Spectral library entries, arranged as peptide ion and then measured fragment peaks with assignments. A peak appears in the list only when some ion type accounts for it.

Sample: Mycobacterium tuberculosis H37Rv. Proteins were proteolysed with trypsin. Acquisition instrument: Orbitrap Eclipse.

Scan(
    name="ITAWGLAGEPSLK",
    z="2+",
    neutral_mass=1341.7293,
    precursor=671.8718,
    mz=np.array([1128.608,1057.568,871.491,814.465,701.385,630.346,520.771,444.283,416.193,347.229,268.167,260.195,258.123,244.107,230.130,215.139,201.124,197.129,187.144,173.092,171.112,159.092,147.113,130.086,129.102]),
    RelativeIntensity=np.array([18,31,92,16,49,35,11,100,8,8,39,10,9,7,10,13,11,52,23,7,7,35,21,15,37]),
    label=["y11","y10","y9","y8","y7","y6","y10-NH3++","y4","int. TAWG","y3","b3-H2O","y2","int. AW","int. WG","int. AW-CO","b2","int. SL","b2-H2O","a2","int. TA","int. GL","imm. W","y1","y1-NH3","y1-H2O"]
)
Certainty: confident

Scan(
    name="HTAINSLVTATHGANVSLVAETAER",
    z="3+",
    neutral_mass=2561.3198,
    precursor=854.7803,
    mz=np.array([1453.735,1316.682,1259.660,1188.621,1074.582,975.512,888.479,849.112,775.397,727.380,679.342,676.328,476.248,371.230,315.168,239.114,211.120,175.119,110.071]),
    RelativeIntensity=np.array([15,73,19,30,23,56,19,15,24,22,16,27,26,36,17,57,16,55,100]),
    label=["y14","y13","y12","y11","y10","y9","y8","prec-NH3+++","y7","y14++","b14-NH3++","y6","y4","int. SLVA","int. INS","b2","a2","y1","imm. H"]
)
Certainty: confident

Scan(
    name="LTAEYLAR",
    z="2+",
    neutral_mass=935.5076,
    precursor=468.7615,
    mz=np.array([823.431,805.416,722.384,651.347,633.335,522.305,397.207,364.151,359.240,342.215,268.166,246.156,229.128,215.139,201.087,197.128,187.144,185.129,175.119,173.092,158.093,157.133,155.082,145.097,136.076]),
    RelativeIntensity=np.array([46,4,100,29,4,36,3,6,9,4,7,5,3,11,4,21,25,3,18,7,4,3,4,7,8]),
    label=["y7","y7-H2O","y6","y5","y5-H2O","y4","b4-H2O","int. AEY","y3","y3-NH3","b3-H2O","y2","y2-NH3","b2","int. AE","b2-H2O","a2","int. LA","y1","int. TA","y1-NH3","int. LA-CO","int. TA-H2O","int. TA-CO","imm. Y"]
)
Certainty: confident

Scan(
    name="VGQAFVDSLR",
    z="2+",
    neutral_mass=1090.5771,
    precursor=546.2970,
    mz=np.array([807.434,736.392,589.332,490.262,285.158,175.119,129.102,120.081]),
    RelativeIntensity=np.array([73,100,47,48,41,80,49,71]),
    label=["y7","y6","y5","y4","b3","y1","a2","imm. F"]
)
Certainty: confident